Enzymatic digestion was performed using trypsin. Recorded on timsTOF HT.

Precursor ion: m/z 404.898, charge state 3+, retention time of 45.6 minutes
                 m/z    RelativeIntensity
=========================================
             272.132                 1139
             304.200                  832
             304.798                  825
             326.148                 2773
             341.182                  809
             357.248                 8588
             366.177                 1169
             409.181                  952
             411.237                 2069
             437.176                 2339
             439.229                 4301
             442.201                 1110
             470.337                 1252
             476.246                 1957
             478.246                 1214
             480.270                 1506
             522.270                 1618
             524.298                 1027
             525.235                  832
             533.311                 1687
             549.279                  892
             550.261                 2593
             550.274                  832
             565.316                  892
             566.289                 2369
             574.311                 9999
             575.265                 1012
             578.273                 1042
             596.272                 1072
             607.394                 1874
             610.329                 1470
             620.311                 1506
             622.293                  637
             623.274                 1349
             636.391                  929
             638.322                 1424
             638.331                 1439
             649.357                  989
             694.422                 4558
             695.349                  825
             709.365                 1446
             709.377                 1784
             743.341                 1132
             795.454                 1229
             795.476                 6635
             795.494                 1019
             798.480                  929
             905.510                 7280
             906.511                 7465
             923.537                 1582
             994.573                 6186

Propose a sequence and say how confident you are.
FAAQTSHLPLK
Estimated probability: 0.99

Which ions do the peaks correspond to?
304.200: y5 2+
326.148: internal TSH
357.248: y3
439.229: internal TSHL
470.337: y4
524.298: y10-H2O 2+
533.311: y10 2+
607.394: y5
694.422: y6
743.341: b7
795.476: y7
905.510: y8-H2O
906.511: y8-NH3
923.537: y8
994.573: y9

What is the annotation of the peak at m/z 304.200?
The identity of the m/z 304.200 peak is y5 2+: the last 5 residues (HLPLK), charge 2+.